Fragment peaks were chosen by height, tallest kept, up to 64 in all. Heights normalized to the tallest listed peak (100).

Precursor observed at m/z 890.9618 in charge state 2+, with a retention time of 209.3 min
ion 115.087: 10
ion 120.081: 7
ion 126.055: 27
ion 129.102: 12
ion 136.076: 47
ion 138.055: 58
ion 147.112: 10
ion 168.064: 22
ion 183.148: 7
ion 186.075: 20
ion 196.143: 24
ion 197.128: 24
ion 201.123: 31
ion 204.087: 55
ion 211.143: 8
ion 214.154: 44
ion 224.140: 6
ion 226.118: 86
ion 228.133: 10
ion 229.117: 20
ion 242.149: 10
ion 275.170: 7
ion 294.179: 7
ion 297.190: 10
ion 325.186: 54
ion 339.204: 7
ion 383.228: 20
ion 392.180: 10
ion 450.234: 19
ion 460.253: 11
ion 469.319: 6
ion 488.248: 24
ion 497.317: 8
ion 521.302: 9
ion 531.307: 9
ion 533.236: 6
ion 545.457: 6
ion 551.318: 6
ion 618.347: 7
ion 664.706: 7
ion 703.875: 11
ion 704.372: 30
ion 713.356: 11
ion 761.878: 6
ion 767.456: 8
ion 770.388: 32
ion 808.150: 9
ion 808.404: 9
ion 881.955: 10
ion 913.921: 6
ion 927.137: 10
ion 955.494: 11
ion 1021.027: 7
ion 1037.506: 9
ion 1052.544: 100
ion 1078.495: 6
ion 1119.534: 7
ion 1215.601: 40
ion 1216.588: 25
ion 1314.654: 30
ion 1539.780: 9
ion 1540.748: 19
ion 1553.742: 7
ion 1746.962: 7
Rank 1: QLPQVYPFAADLYQK
Certainty: secure
Mods: none; Formula: C85H125N19O23; Mass error: -5.9 ppm; Share of listed intensity explained: 44%; From protein: Ras GTPase-activating-like protein IQGAP1 (IQGAP1, P46940); Location: 417-431; Organism: Homo sapiens; Neutral mass: 1779.909 Da
Matched peaks: 120.081 = Imm-F | 129.102 = y1-H2O | 136.076 = Imm-Y | 147.112 = y1 | 214.154 = a2 | 224.140 = b2-H2O | 242.149 = b2 | 275.170 = y2 | 325.186 = int(PQV) | 339.204 = b3 | 392.180 = int(DLY) | 450.234 = b4-NH3 | 488.248 = int(PQVY) | 551.318 = y4 | 713.356 = y12-NH3++ | 761.878 = y13-NH3++ | 770.388 = y13++ | 808.404 = y7 | 881.955 = parent-H2O++ | 955.494 = y8 | 1052.544 = y9 | 1215.601 = y10 | 1314.654 = y11 | 1539.780 = y13

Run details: Species of origin: Homo sapiens. Method used for fragmentation: HCD.